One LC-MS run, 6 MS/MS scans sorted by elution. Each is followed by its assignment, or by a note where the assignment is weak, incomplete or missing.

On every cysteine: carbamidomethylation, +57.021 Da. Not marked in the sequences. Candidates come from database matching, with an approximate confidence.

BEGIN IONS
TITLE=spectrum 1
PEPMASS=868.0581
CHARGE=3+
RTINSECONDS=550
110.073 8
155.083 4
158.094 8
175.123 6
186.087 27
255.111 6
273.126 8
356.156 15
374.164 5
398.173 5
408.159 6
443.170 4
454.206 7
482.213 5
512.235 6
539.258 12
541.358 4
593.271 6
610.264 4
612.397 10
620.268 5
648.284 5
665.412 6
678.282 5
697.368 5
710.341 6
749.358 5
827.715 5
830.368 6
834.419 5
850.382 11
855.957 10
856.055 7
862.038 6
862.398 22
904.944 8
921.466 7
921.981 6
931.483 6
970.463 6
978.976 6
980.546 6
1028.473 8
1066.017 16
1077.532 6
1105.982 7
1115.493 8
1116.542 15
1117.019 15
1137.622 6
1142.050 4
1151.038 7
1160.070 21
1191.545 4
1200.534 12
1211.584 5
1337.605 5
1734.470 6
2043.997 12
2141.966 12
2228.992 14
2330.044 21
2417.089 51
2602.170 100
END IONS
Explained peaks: y4 = 541.36 | y5 +A = 612.40 | y9 = 1077.53 | y9 2+ = 539.26 | y17 2+ = 904.94 | y18 2+ +M = 970.46 | y20 +SD = 2141.97 | y21 +S = 2228.99 | y22 +T = 2330.04 | y23 +S = 2417.09 | b2 +NA = 186.09 | b4 +ST = 374.16 | y11-H3PO4 = 1137.62 | y17-H3PO4 2+ = 855.96 | y18-H3PO4 2+ = 921.47 | y19-H3PO4 2+ = 978.98 | y20-H3PO4 = 2044.00 | y21-H3PO4 2+ = 1066.02 | y21-H2O 2+ = 1105.98 | y22-H3PO4 2+ = 1116.54 | y23-H3PO4 2+ = 1160.07 | y23-NH3 2+ = 1200.53 | b3-H2O = 255.11 | b4-H2O = 356.16 | a2 = 158.09 | p-H2O 3+ = 862.04 | p-NH3 3+ = 862.40 | p = 2602.17
Top hit: NASTSSDMSSLASQGTPSNS[Phospho]APLRR
Confidence in the match: weak, 40%
Other possibilities: NASTSSDMSSLASQGTPS[Phospho]NSAPLRR (very weak, 35%); NASTSSDMSSLASQGT[Phospho]PSNSAPLRR (very weak, 10%)
Localization is not certain.

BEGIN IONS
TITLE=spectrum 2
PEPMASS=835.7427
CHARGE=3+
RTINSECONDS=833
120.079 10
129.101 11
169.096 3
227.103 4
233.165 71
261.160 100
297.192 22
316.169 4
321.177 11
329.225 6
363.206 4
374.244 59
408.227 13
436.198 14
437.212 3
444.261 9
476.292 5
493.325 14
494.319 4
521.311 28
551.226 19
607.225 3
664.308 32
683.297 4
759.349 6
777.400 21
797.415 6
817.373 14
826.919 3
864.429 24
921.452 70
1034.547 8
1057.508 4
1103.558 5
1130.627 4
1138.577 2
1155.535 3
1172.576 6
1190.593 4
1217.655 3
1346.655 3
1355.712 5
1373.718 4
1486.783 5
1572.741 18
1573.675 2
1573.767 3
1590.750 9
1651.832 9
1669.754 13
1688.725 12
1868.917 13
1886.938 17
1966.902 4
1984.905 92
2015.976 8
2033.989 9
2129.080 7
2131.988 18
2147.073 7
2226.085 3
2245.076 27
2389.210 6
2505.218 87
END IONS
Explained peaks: y3 +SSK = 321.18 | y4 +D = 436.20 | y5 +D = 551.23 | y6 +L = 664.31 | y7 +L = 777.40 | y8 +S = 864.43 | y9 +G = 921.45 | y10 +L = 1034.55 | y16 = 1688.73 | y19 +PAK = 1984.91 | y20 +F = 2131.99 | y21 +L = 2245.08 | b2 +LF = 261.16 | b3 +L = 374.24 | b4 +F = 521.31 | b10 = 1130.63 | b11 +S = 1217.66 | y1-H2O = 129.10 | y11-H3PO4 = 1103.56 | y12-H3PO4 = 1190.59 | y15-H2O = 1573.68 | y16-H3PO4 = 1590.75 | y19-H3PO4 = 1886.94 | y19-H2O = 1966.90 | y20-H3PO4 = 2033.99 | y21-H3PO4 = 2147.07 | b13-H3PO4 = 1373.72 | b14-H3PO4 = 1486.78 | a2 = 233.17 | p = 2505.22 | int PA = 169.10 | int PE = 227.10 | int PAK = 297.19 | int FLF = 408.23 | int FPAK = 444.26 | imm F = 120.08
Top hit: LFLFPAKPESSSS[Phospho]LGSLLDDSSK
Confidence in the match: weak, 60%
Other possibilities: LFLFPAKPESSS[Phospho]SLGSLLDDSSK (very weak, 35%)
Localization is not certain.

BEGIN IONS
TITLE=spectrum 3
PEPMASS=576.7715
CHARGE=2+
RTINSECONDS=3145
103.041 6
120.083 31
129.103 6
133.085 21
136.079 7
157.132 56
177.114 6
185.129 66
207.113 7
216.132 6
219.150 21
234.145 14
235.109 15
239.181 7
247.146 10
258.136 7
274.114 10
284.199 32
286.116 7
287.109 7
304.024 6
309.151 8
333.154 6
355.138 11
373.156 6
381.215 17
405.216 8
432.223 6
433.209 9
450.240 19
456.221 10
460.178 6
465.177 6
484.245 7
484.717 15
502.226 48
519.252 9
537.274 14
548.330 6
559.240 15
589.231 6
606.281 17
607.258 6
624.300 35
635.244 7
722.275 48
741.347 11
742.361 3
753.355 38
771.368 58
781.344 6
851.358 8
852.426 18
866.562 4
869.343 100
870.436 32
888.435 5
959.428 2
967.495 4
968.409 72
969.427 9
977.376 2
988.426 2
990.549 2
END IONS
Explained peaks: y2 +SK = 234.15 | y3 +F = 381.22 | y5 +SS[Phospho] = 635.24 | y6 +S = 722.28 | y7 +F = 869.34 | y8 +V = 968.41 | y8 2+ = 484.72 | b2 +AL = 185.13 | b3 +V = 284.20 | y1-H2O = 129.10 | y2-H2O = 216.13 | y4-H3PO4 = 450.24 | y5-H3PO4 = 537.27 | y6-H3PO4 = 624.30 | y7-H3PO4 = 771.37 | y8-H3PO4 = 870.44 | b9-H2O = 988.43 | a2 = 157.13 | int FS-CO = 207.11 | int VF-CO = 219.15 | int FS = 235.11 | int VF = 247.15 | imm F = 120.08
Top hit: ALVFSSS[Phospho]FSK
Confidence in the match: strong, 85%
Other possibilities: ALVFSS[Phospho]SFSK (very weak, 15%)
Localization is not certain.
Chemical formula: C50H78N11O18P | Explained intensity: 64% | Order not fixed by the main ion series: A1-L2, S6-S7, S9-K10

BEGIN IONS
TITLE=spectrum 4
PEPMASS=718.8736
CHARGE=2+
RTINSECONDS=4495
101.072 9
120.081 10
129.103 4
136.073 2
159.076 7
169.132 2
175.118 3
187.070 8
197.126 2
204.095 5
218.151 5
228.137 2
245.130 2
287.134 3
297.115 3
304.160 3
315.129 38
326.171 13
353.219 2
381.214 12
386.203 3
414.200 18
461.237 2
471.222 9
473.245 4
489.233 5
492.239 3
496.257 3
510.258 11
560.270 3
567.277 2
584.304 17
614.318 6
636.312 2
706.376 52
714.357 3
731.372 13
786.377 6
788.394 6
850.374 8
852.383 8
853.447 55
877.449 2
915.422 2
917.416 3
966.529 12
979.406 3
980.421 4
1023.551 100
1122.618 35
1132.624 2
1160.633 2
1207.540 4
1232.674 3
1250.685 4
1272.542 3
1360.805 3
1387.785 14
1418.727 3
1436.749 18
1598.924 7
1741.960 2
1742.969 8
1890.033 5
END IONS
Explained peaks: y2 +AK = 218.15 | y3 +Y = 381.21 | y4 +E = 510.26 | y6 +PV = 706.38 | y7 +F = 853.45 | y8 +L = 966.53 | y9 +G = 1023.55 | y10 +V = 1122.62 | y11 +Q = 1250.69 | b2 +DA = 187.07 | b3 +Q = 315.13 | b4 +V = 414.20 | b5 +G = 471.22 | b6 +L = 584.30 | b7 +F = 731.37 | y1-H2O = 129.10 | y4-H2O = 492.24 | y11-H2O = 1232.67 | b6-NH3 = 567.28 | a2 = 159.08 | a3 = 287.13 | a4 = 386.20 | p = 1436.75 | int FP = 245.13 | int PVE = 326.17 | int PVEY = 489.23 | int PVEYA = 560.27 | imm Q = 101.07 | imm F = 120.08 | imm Y = 136.07
Top hit: DAQVGLFPVEYAK
Confidence in the match: very strong, 99%
Other possibilities: none
Chemical formula: C67H101N15O20 | Explained intensity: 77% | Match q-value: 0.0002 | Order not fixed by the main ion series: D1-A2, P8-V9, A12-K13

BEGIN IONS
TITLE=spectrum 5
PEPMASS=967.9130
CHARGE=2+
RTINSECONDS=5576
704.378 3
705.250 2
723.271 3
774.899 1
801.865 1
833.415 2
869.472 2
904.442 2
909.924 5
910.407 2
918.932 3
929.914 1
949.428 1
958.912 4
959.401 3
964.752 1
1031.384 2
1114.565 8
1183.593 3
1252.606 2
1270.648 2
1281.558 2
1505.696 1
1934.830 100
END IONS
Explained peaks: y7 = 704.38 | y8 +E = 833.42 | y9 +A = 904.44 | y11 +PL = 1114.57 | y12 +S[Phospho] = 1281.56 | y14 +HS = 1505.70 | y17 2+ +AQD = 910.41 | b9 = 1031.38 | y12-H3PO4 = 1183.59 | y13-H3PO4 = 1270.65 | b7-H3PO4 = 723.27 | p-H3PO4 2+ = 918.93 | p-H2O 2+ = 958.91 | p-NH3 2+ = 959.40 | p = 1934.83
Top hit: DAQDHSS[Phospho]PLAESNGSLAR
Confidence in the match: moderate, 70%
Other possibilities: DAQDHS[Phospho]SPLAESNGSLAR (very weak, 20%)
Localization is not certain.

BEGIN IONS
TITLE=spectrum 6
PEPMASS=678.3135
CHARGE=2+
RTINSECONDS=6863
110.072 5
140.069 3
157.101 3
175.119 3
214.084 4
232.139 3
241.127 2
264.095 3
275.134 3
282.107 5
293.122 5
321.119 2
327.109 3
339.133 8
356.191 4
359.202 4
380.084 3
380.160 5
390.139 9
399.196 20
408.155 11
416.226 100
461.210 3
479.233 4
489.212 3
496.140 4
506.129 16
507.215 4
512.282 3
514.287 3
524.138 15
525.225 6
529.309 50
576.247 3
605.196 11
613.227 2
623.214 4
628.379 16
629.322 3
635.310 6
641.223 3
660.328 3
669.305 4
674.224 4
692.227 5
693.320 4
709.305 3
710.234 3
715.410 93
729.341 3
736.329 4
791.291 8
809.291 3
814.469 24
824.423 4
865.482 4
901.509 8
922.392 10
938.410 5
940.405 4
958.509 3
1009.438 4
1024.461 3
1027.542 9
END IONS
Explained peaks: y1 +R = 175.12 | y2 +G = 232.14 | y4 +PS = 416.23 | y5 +L = 529.31 | y6 +V = 628.38 | y7 +S = 715.41 | y8 +V = 814.47 | y9 +S = 901.51 | b6 = 641.22 | b9 +SVL = 940.41 | y4-NH3 = 399.20 | y5-NH3 = 512.28 | y11-H3PO4 = 1027.54 | y11-H3PO4 2+ = 514.29 | b3-H2O = 380.08 | b5-H2O = 524.14 | b6-H2O = 623.21 | b7-H2O = 710.23 | b8-H3PO4 = 729.34 | b9-H2O = 922.39 | a6 = 613.23 | p-H3PO4 2+ = 629.32 | p-H2O 2+ = 669.31
Top hit: ETS[Phospho]GSVSVLPSGR
Confidence in the match: strong, 90%
Other possibilities: ET[Phospho]SGSVSVLPSGR (very weak, 5%)
Localization is not certain.
Chemical formula: C52H91N16O24P | Explained intensity: 66% | Order not fixed by the main ion series: E1-G4, P10-S11

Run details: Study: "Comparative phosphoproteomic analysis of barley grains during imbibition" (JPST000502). The sample: organism: Hordeum vulgare; strain: Golden Promise; material: embryo; extract: phosphopeptide enrichment (HAMMOC, titania). The proteins were cleaved with trypsin. These spectra were measured on TripleTOF 5600.